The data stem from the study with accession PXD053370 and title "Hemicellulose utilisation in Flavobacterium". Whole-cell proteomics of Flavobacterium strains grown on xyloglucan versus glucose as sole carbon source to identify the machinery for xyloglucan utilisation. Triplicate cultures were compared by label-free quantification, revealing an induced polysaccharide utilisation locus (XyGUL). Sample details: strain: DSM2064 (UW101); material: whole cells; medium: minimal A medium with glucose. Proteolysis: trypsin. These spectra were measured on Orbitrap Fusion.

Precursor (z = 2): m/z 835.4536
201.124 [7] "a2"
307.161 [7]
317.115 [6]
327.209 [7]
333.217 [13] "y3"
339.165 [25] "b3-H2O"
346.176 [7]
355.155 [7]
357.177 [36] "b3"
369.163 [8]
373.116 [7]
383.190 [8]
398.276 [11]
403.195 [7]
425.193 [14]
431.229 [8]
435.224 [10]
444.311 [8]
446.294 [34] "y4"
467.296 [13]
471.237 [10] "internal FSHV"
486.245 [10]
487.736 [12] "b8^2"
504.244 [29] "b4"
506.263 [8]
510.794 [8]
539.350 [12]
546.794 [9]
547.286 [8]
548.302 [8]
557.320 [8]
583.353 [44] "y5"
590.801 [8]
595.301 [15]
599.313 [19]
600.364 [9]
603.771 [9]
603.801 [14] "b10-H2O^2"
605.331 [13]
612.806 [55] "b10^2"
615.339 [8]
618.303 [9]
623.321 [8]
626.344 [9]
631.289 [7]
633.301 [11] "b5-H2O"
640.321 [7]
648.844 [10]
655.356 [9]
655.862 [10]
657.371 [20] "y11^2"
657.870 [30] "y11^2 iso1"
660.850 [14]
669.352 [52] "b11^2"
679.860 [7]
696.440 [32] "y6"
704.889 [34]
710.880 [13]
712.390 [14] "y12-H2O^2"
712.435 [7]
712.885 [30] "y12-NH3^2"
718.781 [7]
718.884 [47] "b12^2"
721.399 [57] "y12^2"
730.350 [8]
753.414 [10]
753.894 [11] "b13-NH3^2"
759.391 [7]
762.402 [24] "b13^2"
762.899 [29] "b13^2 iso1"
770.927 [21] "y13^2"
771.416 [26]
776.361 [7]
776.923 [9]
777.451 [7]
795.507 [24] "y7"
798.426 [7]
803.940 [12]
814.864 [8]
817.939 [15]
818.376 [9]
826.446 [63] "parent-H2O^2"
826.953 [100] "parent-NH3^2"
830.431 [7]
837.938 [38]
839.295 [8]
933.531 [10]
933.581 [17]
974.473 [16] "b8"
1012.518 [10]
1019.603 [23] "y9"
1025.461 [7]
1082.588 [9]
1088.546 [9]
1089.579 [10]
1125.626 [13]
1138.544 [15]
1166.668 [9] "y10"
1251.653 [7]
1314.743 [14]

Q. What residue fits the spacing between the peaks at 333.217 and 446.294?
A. The interval measures 113.077 and matches leucine or isoleucine (L/I), residue mass 113.084.

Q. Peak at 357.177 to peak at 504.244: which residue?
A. They sit 147.067 apart, and that matches phenylalanine (F) (residue mass 147.068).

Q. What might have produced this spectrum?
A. EVQFFSHVIHLVSK, 0.99